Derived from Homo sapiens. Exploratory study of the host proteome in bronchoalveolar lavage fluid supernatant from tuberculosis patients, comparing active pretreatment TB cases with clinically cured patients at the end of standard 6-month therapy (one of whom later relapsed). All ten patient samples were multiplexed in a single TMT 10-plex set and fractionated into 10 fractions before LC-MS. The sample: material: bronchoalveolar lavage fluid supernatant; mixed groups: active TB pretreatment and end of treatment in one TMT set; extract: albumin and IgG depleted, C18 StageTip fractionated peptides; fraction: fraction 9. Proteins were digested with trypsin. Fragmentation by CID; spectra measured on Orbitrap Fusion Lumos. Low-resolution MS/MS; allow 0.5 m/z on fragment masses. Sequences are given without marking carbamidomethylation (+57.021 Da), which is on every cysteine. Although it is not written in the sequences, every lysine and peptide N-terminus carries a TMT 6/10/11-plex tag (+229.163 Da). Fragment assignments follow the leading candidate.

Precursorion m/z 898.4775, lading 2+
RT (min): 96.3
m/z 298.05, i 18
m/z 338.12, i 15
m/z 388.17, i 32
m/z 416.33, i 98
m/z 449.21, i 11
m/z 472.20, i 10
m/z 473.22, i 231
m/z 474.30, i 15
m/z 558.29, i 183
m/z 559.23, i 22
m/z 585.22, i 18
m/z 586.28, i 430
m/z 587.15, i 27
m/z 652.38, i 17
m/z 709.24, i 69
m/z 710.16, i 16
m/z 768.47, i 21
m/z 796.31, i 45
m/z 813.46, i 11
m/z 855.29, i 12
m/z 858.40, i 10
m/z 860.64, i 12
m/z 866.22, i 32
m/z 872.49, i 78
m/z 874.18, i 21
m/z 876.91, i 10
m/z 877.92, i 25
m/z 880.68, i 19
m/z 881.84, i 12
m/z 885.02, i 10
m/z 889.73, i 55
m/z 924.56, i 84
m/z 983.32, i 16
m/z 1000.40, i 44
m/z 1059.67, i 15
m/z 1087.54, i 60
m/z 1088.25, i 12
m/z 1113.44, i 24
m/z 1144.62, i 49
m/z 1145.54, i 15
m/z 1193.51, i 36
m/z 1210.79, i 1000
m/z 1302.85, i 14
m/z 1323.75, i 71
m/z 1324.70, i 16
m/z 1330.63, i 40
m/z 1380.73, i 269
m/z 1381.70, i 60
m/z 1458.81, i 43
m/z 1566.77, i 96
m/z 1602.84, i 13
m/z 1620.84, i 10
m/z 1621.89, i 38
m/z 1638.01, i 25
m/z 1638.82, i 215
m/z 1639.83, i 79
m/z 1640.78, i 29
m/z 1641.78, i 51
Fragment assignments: [(709.24, "y(5)"), (872.49, "y(6)"), (1000.40, "y(7)"), (1113.44, "y(8)"), (1210.79, "y(9)"), (1323.75, "y(10)"), (1380.73, "y(11)"), (416.33, "b(1)"), (473.22, "b(2)"), (586.28, "b(3)"), (796.31, "b(5)"), (924.56, "b(6)"), (1087.54, "b(7)"), (1144.62, "b(8)"), (1330.63, "b(9)"), (1458.81, "b(10)"), (1621.89, "b(11)"), (1193.51, "y(9)-NH3"), (388.17, "a(1)"), (558.29, "a(3)"), (768.47, "a(5)"), (474.30, "b(2)+i"), (587.15, "b(3)+i"), (710.16, "y(5)+i"), (1145.54, "b(8)+i"), (1324.70, "y(10)+i"), (1381.70, "y(11)+i")]
Likeliest peptide: WGLPLQYGWQYR
Assignment confidence: 99%
Modified residues: only the fixed ones; Molecular formula: C85[13C]4H123N20[15N]O19; Theoretical neutral mass: 1794.9409 Da; Precursor error: -0.2 ppm; Protein match: Protein LEG1 homolog (LEG1, Q6P5S2); Residues: 88-99; Organism: Homo sapiens; Neutral mass: 1794.940 Da; Residues the ladder does not order: none